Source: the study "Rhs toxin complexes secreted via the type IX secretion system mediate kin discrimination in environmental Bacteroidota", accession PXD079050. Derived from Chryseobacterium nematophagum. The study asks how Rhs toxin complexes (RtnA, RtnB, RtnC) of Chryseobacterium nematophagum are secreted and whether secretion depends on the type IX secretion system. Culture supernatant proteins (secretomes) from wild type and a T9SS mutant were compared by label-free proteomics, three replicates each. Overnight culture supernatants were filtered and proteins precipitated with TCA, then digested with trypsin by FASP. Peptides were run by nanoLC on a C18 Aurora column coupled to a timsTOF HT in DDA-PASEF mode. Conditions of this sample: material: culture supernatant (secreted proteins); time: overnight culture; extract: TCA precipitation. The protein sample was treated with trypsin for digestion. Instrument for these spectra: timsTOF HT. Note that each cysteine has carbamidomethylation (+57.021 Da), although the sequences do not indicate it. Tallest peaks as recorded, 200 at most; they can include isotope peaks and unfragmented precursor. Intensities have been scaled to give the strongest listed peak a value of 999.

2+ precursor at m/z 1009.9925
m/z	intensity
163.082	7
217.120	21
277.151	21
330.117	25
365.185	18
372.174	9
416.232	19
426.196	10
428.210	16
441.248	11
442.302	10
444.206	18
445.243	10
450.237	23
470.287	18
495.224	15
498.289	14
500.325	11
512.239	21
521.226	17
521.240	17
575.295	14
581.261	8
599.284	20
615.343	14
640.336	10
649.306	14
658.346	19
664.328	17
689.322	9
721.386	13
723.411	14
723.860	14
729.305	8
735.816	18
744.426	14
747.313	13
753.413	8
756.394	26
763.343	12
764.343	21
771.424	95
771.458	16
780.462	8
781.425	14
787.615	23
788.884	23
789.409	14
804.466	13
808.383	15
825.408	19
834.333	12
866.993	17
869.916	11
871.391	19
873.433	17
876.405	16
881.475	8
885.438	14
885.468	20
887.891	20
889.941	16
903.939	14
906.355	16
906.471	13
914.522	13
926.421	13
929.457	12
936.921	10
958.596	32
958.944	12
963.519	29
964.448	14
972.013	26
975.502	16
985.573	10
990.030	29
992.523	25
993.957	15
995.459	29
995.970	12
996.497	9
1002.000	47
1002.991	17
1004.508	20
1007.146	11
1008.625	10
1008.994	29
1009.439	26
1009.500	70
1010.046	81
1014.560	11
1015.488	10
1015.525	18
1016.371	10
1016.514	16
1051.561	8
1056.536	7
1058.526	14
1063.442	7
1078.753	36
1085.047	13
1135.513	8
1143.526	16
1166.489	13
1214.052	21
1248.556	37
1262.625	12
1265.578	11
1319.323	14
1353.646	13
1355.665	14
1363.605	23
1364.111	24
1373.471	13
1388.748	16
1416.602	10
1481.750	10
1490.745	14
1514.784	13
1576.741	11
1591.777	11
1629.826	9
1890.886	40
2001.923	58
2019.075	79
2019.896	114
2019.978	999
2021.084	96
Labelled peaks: 521.240 = y4, 649.306 = y5, 763.343 = y6, 1248.556 = y10, 1576.741 = y13, 788.884 = y13²⁺, 658.346 = b6, 771.424 = b7, 885.468 = b8, 936.921 = b16²⁺, 512.239 = b5-H2O, 640.336 = b6-H2O, 753.413 = b7-H2O, 996.497 = b9-H2O, 1353.646 = b12-NH3
Likeliest peptide: EAELSKLNEEINQMQDK
Estimated probability: 0.90
Formula: C83H139N23O33S
Theoretical neutral mass: 2017.9626 Da
Mass error: +3.9 ppm
Backbone bonds with an ion: 8 of 16
From protein: OmpH family outer membrane protein (D1631_04805, A0A3M7LE65)
Taxon: Chryseobacterium nematophagum